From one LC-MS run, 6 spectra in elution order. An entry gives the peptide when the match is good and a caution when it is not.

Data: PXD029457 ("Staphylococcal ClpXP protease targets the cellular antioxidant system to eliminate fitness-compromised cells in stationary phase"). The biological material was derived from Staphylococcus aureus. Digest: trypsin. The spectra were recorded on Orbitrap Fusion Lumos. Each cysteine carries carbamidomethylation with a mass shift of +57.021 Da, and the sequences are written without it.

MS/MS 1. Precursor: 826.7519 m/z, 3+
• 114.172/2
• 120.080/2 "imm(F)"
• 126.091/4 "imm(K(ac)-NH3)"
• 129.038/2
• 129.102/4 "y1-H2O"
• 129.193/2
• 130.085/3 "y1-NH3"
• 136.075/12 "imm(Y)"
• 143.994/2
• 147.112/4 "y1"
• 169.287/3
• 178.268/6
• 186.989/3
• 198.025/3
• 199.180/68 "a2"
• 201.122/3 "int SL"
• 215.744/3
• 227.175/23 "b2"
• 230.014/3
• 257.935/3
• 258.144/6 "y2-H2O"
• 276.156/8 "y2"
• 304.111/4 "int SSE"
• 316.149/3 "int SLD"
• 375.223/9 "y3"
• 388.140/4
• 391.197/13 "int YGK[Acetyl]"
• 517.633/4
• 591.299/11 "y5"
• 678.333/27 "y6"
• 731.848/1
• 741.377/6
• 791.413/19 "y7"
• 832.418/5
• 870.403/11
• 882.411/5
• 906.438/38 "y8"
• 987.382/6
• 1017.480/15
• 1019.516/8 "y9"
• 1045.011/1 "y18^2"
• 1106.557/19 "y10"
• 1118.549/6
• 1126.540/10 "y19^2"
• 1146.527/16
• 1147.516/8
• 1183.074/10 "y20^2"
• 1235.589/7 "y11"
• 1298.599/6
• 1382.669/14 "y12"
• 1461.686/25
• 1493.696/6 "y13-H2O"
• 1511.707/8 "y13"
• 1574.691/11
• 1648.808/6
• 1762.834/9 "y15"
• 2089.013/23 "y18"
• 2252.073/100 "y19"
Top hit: LIYGK[Acetyl]VNHEFESLDLSSEVEK
Confidence: 90%
Next best: none found
PTMs: acetylation on K5
Chemical formula: C111H172N26O38
Bond coverage: 16 of 20

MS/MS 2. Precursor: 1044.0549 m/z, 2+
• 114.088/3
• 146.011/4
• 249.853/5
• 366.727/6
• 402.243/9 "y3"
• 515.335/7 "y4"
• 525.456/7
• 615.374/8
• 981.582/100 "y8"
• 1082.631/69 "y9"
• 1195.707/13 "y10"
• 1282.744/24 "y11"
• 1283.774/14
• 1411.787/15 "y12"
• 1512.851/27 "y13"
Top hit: MSIQDTESITPQQLINIR
Confidence: 90%
Next best: none found
PTMs: none
Chemical formula: C88H151N25O31S
Bond coverage: 8 of 17

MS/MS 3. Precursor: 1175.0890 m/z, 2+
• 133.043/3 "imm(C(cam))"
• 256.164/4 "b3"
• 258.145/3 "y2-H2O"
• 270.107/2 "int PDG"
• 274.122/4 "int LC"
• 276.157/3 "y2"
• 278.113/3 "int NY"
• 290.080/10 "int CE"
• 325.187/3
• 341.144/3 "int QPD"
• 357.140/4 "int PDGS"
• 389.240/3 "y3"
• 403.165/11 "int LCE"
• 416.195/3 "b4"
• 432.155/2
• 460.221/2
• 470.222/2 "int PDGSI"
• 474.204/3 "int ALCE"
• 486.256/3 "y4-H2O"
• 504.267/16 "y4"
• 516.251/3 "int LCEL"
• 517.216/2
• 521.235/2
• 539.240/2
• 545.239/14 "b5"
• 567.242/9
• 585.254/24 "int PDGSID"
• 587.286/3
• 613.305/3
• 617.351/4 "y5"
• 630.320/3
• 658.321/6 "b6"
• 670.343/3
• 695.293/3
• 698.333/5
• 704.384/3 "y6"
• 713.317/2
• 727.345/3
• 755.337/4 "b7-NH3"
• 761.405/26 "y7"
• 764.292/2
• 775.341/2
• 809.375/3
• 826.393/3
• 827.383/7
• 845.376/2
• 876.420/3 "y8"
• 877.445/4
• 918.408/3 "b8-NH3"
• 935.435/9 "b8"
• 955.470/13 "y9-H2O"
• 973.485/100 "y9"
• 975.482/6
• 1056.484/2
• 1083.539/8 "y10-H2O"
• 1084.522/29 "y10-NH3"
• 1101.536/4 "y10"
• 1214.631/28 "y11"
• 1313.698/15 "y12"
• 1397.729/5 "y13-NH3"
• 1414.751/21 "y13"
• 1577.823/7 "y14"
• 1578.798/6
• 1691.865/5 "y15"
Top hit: AALCELNYTVLQPDGSIDIEK
Confidence: 99%
Next best: none found
PTMs: only the fixed ones
Chemical formula: C102H165N25O36S
Bond coverage: 17 of 20

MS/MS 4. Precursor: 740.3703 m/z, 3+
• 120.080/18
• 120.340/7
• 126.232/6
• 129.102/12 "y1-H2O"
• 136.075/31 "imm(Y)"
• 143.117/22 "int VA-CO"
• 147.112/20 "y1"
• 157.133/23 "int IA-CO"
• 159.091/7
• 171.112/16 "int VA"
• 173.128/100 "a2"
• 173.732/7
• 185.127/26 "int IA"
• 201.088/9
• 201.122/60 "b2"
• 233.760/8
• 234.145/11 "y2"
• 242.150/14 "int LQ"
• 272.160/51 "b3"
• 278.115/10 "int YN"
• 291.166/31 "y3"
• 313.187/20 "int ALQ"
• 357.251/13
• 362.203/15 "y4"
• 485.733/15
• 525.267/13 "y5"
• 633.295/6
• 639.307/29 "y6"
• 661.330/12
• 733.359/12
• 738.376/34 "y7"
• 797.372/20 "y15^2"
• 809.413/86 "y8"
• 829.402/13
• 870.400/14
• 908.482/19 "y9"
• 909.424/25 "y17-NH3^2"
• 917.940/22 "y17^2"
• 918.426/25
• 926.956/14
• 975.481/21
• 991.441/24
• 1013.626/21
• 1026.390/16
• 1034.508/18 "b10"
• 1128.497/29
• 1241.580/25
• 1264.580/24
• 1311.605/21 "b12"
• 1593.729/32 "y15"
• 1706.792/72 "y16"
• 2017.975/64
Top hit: SIALQLAEEGYNVAVNYAGSK plus a sodium ion in place of a proton (+21.982 Da), site not determined
Confidence: 90%
Next best: none found

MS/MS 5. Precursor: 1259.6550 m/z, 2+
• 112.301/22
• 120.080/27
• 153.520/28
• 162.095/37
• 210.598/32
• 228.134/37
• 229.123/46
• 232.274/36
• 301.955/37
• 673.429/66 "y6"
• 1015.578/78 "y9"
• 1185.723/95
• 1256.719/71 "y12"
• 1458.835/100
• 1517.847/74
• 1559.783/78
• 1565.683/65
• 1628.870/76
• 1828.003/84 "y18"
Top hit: GM[Oxidation]QSSALAQAVMAAAVNIDNLSVIK
Confidence: 50%
Next best: GMQSSALAQAVM[Oxidation]AAAVNIDNLSVIK, probability 5%
Too few site-determining ions to place the modification firmly.

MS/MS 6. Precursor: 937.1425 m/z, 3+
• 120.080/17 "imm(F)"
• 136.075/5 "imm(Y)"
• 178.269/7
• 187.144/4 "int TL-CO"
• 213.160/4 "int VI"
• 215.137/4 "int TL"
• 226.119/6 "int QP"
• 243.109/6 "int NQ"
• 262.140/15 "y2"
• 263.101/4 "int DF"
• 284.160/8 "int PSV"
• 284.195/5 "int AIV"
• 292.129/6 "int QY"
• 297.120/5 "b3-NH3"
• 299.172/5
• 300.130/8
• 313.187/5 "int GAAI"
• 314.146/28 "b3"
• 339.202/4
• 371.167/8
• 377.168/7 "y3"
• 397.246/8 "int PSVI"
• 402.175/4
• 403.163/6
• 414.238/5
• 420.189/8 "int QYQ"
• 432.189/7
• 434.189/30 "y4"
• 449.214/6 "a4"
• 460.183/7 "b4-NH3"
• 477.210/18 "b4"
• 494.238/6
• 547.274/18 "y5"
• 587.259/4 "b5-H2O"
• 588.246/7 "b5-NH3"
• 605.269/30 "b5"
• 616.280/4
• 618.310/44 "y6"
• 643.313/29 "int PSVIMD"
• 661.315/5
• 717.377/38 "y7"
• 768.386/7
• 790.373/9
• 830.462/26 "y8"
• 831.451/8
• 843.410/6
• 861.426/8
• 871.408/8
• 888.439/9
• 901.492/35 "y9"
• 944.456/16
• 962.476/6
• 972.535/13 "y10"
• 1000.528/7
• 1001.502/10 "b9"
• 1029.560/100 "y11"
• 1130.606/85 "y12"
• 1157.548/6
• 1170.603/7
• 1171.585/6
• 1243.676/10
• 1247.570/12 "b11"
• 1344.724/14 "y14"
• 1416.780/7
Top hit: ANQYQPSVIMDFATLTGAAIVALGDDK
Confidence: 99%
Next best: none found
PTMs: none
Chemical formula: C124H197N31O41S
Bond coverage: 17 of 26